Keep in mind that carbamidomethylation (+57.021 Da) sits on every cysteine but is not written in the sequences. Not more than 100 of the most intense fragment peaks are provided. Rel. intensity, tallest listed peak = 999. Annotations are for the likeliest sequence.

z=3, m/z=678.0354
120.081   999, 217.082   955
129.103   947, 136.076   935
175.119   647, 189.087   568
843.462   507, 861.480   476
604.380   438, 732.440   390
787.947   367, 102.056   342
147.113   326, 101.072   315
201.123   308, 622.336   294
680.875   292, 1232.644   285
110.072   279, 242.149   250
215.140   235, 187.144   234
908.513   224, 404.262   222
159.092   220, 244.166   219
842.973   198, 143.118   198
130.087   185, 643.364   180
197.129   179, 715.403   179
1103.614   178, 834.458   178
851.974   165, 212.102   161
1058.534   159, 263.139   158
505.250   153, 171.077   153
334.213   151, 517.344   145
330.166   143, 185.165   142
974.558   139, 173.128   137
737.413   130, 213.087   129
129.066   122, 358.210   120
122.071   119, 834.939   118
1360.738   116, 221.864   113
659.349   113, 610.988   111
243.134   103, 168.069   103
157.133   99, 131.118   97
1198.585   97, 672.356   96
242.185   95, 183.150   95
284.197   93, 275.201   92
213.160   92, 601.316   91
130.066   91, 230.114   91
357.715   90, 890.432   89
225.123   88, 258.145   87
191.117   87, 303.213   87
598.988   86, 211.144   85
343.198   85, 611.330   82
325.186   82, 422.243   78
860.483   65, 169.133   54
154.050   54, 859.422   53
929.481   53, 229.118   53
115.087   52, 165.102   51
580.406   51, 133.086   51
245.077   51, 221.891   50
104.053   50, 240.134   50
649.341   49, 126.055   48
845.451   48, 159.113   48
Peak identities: {"175.119": "y1", "303.213": "y2", "404.262": "y3", "517.344": "y4", "604.380": "y5", "732.440": "y6", "861.480": "y7", "974.558": "y8", "1103.614": "y9", "1232.644": "y10", "1360.738": "y11", "680.875": "y11++", "737.413": "y12++", "787.947": "y13++", "851.974": "y14++", "908.513": "y15++", "217.082": "b2", "330.166": "b3", "672.356": "b6", "929.481": "b8", "1058.534": "b9", "715.403": "y6-NH3", "357.715": "y6-H2O++", "358.210": "y6-NH3++", "843.462": "y7-H2O", "422.243": "y7-H2O++", "842.973": "y14-H2O++", "189.087": "a2", "325.186": "IQT-H2O internal", "343.198": "IQT internal", "101.072": "imm(Q)", "102.056": "imm(E)"}
Sequence: SEIQTLKEEIEQSLTKR (0.99)
Molecular formula: C86H150N24O32
Theoretical neutral mass: 2031.0848 Da
Error: -0.2 ppm
Source protein: E3 ubiquitin/ISG15 ligase TRIM25 (TRIM25, Q14258)
Location: 286-302
Observed mass: 2031.084 Da
Order taken from the database: S1-E2

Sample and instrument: The origin of the sample is Homo sapiens. Recorded for this sample: material: liver tissue; method: LC-MS/MS, Q Exactive HF. Protein cleavage by trypsin. MS/MS fragmentation: HCD.